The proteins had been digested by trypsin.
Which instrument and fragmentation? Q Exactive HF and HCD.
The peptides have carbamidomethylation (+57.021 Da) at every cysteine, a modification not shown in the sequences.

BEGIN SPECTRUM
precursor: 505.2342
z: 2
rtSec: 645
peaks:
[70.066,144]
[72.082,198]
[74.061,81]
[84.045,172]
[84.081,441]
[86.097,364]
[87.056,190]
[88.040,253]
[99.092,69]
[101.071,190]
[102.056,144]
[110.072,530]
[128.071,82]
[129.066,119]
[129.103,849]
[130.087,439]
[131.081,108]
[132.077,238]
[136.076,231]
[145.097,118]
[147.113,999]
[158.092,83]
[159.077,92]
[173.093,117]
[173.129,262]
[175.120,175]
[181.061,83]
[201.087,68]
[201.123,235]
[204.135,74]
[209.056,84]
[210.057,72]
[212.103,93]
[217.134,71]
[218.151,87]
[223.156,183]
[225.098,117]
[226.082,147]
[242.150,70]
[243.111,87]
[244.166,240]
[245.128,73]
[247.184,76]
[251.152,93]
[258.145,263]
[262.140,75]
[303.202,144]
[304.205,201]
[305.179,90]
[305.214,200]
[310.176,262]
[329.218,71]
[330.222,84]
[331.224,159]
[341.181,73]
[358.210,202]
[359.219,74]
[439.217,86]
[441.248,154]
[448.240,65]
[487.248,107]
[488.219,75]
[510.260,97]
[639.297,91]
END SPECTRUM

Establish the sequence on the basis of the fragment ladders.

Precursor (2+) at m/z 505.2342: neutral mass 1008.454 Da.

For the y series, read from the C-terminus and start from water plus a proton (19.018):
y1 147.113: +128.095 = K
y2 310.176: +163.063 = Y
y3 439.217: +129.041 = E
y4 510.260: +71.043 = A
y5 639.297: +129.037 = E
MH+ exceeds the last y ion by 370.16, corresponding to a gap of unknown composition

These steps get as far as [370.16]EAEYK, leaving the gaps open.

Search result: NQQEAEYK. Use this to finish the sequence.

NQQ accounts for the 370.16 gap (calc. 370.160).
Calculated mass 1008.451 Da; observed 1008.454 Da.

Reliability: high
Marked peaks:
- y1, 147.113
- y1-H2O, 129.103
- imm K-NH3, 84.081
- y1-NH3, 130.087
- y2, 310.176
- imm Y, 136.076
- imm Q, 101.071
- a1, 87.056
- imm E-H2O, 84.045
- b2-NH3, 226.082
- imm E, 102.056
- b2-H2O, 225.098
- y4, 510.260
- y5, 639.297
- b2, 243.111
- y3, 439.217